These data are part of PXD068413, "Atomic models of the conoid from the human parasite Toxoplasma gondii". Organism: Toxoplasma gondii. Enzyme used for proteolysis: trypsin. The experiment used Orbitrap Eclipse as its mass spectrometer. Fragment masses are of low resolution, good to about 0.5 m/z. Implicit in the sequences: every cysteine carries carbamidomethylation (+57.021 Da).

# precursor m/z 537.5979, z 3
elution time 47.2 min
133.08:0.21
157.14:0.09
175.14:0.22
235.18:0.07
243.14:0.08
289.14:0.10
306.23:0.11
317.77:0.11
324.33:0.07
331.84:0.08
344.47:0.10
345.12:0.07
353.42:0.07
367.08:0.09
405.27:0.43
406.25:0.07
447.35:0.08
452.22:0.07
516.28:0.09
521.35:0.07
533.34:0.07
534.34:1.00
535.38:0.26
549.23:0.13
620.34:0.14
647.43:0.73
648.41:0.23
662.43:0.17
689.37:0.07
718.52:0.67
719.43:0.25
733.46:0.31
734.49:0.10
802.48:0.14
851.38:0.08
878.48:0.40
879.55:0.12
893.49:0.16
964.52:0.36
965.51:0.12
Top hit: LPHANEACALEVMR
Confidence: very strong
Other possibilities: none close
Modifications: only the fixed ones; Error: +0.9 ppm; Protein match: Myosin H (TGME49_243250, A0A125YQD4); Residues: 91-104
Fragment assignments: {"175.14": "y1", "306.23": "y2", "405.27": "y3", "534.34": "y4", "647.43": "y5", "324.33": "y5 2+", "718.52": "y6", "878.48": "y7", "533.34": "b5", "662.43": "b6", "331.84": "b6 2+", "733.46": "b7", "367.08": "b7 2+", "893.49": "b8", "447.35": "b8 2+", "964.52": "b9", "157.14": "y1-H2O", "289.14": "y2-NH3", "516.28": "b5-NH3 or y4-H2O", "406.25": "y3 isotope", "535.38": "y4 isotope", "648.41": "y5 isotope", "719.43": "y6 isotope", "734.49": "b7 isotope", "879.55": "y7 isotope", "965.51": "b9 isotope"}